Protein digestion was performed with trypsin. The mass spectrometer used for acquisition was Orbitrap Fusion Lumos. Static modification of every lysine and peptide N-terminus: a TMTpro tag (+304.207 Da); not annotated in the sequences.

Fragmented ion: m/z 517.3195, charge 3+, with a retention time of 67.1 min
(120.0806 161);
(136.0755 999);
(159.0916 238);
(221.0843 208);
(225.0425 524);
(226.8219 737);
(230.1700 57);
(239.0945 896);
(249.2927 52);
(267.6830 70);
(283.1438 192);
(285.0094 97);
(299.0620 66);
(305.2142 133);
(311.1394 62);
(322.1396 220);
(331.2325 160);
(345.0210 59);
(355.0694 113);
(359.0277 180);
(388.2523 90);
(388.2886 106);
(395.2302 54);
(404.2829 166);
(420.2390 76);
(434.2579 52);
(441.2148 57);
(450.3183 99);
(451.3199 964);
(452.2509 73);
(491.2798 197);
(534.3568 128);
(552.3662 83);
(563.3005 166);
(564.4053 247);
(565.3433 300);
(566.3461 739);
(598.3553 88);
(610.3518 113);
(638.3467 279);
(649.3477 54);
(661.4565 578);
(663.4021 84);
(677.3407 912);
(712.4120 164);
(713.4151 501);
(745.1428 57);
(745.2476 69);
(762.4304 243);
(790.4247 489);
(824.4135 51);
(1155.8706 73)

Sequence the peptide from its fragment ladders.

The precursor at m/z 517.3195, charge 3+, has a neutral mass of 1548.937 Da.

y ladder as read from the C-terminus, with water plus a proton (19.018) as the base:
y1 451.3199: +432.3021 = K(+304.21)
y2 564.4053: +113.0854 = L/I
y3 661.4565: +97.0512 = P
Last y ion to whole peptide (MH+): 888.49 = an unread stretch

The b ions, taken from the N-terminus, build up from a proton (1.007):
b1 434.2579: +433.2506 = E with the terminal +304.21
b2 563.3005: +129.0426 = E
b3 677.3407: +114.0402 = N
b4 790.4247: +113.0840 = L/I

From b 790.4247, y 661.4565 and the neutral mass: 99.07 = V

matched_peptide = EENLVPLK; calculated_mass = 1548.937 Da. The ladders do not distinguish L from I.

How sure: 0.99
Peaks accounted for: y1 (451.3199), y2 (564.4053), y3 (661.4565), y3(2+) (331.2325), b1 (434.2579), b2 (563.3005), b3 (677.3407), b4 (790.4247), a3 (649.3477), a4 (762.4304), tag ion (305.2142)